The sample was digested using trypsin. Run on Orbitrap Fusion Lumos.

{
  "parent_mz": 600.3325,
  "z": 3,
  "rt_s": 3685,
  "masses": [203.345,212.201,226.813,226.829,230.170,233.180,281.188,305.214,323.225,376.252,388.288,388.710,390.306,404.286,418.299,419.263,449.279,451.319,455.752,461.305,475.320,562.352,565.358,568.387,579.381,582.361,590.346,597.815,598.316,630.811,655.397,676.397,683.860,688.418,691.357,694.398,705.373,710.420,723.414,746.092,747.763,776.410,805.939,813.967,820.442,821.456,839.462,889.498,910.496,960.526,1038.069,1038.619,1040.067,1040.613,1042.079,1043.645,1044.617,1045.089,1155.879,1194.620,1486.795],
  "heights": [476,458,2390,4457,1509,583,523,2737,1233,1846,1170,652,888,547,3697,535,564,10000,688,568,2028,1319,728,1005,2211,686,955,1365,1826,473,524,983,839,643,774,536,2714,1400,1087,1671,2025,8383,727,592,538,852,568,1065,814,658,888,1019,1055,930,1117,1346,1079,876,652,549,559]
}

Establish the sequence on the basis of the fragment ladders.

For precursor m/z 600.3325 and charge 3+: neutral mass 1797.976 Da.

y series | from C-terminus | start H2O + H+ (19.018):
y1 451.319: +432.301 = K(+304.21)
y2 579.381: +128.062 = Q
y3 710.420: +131.039 = M
y4 839.462: +129.042 = E
y5 910.496: +71.034 = A
From the last y ion to the whole peptide (MH+): 888.49 = a gap, left open

b ladder as read from the N-terminus, with a proton (1.007) as the base:
b1 376.252: +375.245 = A with the terminal +304.21
b2 475.320: +99.068 = V
b3 590.346: +115.026 = a gap consistent with D
b4 705.373: +115.027 = D
b5 776.410: +71.037 = A
b6 889.498: +113.088 = L/I
b7 960.526: +71.028 = A

From these steps alone: [+304.2071]-AV(115.026 Da)DALAEMQK[+304.2071]. L = Leu or Ile.

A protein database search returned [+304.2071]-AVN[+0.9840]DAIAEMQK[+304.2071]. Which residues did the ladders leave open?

The gap of 115.026 is N[+0.9840], calculated 115.027.
Peptide mass: 1797.979 Da (calculated).

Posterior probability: 0.99
Fragment annotation:
305.214,whole tag
376.252,b1
451.319,y1
455.752,y5^2
475.320,b2
562.352,a3
579.381,y2
590.346,b3
705.373,b4
710.420,y3
776.410,b5
821.456,y4-H2O
839.462,y4
889.498,b6
910.496,y5
960.526,b7